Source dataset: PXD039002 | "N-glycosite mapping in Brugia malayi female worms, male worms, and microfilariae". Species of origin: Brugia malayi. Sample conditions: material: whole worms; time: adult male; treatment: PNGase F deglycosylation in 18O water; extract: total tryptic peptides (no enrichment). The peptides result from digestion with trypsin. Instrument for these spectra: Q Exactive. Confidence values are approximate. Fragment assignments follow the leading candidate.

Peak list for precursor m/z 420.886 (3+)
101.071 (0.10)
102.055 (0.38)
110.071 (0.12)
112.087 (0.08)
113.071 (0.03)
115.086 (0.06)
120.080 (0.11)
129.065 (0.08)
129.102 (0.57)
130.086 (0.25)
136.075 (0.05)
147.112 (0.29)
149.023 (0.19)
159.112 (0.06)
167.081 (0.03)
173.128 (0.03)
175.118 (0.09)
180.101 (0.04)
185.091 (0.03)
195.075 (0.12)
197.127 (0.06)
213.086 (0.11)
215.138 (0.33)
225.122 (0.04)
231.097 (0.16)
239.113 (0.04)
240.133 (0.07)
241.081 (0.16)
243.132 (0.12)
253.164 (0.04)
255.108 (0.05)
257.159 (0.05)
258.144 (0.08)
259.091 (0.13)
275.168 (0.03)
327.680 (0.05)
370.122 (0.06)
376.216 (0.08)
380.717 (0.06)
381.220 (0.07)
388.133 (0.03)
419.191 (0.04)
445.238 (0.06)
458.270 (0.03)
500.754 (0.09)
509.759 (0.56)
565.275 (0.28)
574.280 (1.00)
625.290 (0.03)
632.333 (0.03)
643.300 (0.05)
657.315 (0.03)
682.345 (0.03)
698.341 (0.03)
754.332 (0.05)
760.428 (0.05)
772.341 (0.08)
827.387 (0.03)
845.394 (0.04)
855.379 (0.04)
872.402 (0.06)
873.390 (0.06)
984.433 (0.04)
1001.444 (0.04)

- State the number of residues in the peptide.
  10 residues long.

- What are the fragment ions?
  y1 +K 147.112, y2 +Q 275.168, y3 +T 376.216, y6 +LRD 760.428, y6 2+ 380.717, y7 2+ +E 445.238, y8 2+ +E 509.759, y9 2+ +E 574.280, b2 +IE 243.132, y1-H2O 129.102, y1-NH3 130.086, y2-H2O 257.159, y2-NH3 258.144, y3-NH3 2+ 180.101, y8-H2O 2+ 500.754, y9-H2O 2+ 565.275, b2-H2O 225.122, a2 215.138, int EE-CO 231.097, int EE-H2O 241.081, int EE 259.091, int EEE-H2O 370.122, int EEE 388.133, imm(Q) 101.071, imm(E) 102.055, imm(R-NH3) 112.087

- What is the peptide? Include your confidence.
  IEEELRDTQK (confidence 0.99)

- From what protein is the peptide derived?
  Tropomyosin, putative (Bm1_01235, A8NF40), residues 24 to 33; it is shared, with other genes numbering 1.

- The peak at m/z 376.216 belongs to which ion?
  The annotation at m/z 376.216 is y3, which stands for the last 3 residues (TQK), charge 1+.

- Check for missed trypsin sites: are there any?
  The count is 1, after R6.

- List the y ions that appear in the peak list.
  y1, y2, y3, y6, y7, y8 and y9.